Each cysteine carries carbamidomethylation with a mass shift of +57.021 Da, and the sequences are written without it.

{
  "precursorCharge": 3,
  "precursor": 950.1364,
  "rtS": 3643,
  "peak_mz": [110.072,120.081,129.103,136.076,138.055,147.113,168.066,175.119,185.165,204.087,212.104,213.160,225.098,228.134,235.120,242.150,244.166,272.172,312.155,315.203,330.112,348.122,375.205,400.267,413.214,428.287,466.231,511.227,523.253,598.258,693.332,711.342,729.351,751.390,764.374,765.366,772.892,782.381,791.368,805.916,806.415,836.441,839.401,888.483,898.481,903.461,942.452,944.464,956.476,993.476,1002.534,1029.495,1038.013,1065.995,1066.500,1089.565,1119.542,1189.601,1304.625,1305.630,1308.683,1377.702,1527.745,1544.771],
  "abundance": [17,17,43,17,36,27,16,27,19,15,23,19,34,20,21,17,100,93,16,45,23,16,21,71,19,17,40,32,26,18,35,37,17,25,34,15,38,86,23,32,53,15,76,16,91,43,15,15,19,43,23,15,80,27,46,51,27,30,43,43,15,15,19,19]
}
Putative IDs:
#1 SHSQASLAGPGPVDPSNR(cit)SNSMLELAPK | 0.80
#2 SHSQASLAGPGPVDPSN(deam)RSNSMLELAPK | 0.15
#3 SHSQASLAGPGPVDPSNRSN(deam)SMLELAPK | 0.05
Same sequence; the site is what is uncertain.
From protein: Cingulin (CGN, Q9P2M7)
Residues: 135-162
Species: Homo sapiens
Explained peaks for the leading candidate:
- imm H, 110.072
- y1-H2O, 129.103
- y1, 147.113
- int(GPG), 212.104
- b2, 225.098
- int(LAG), 242.150
- y2, 244.166
- int(PVD), 312.155
- y3, 315.203
- y4, 428.287
- int(PGPVD), 466.231
- b5, 511.227
- b6, 598.258
- b7-H2O, 693.332
- b7, 711.342
- b8-H2O, 764.374
- y14²⁺, 772.892
- b8, 782.381
- b9, 839.401
- y8, 888.483
- precursor-NH3³⁺, 944.464
- b11, 993.476
- y9, 1002.534
- y10, 1089.565
- b13, 1189.601
- b14, 1304.625
- b14 iso1, 1305.630
- y14-NH3, 1527.745
- y14, 1544.771
Probable co-eluting peptide: KMDTVQSIPNNSTNSLYNLEVNDPR, 3+, precursor 950.46. Ions: y1 175.119, y2 272.172, y6 729.351, b8 903.461, y8 956.476, y9 1119.542

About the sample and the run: Source organism: Homo sapiens. Recorded for this sample: material: kidney tissue; method: LC-MS/MS, Q Exactive HF. Protein digestion was performed with trypsin. Fragment ions were generated by HCD.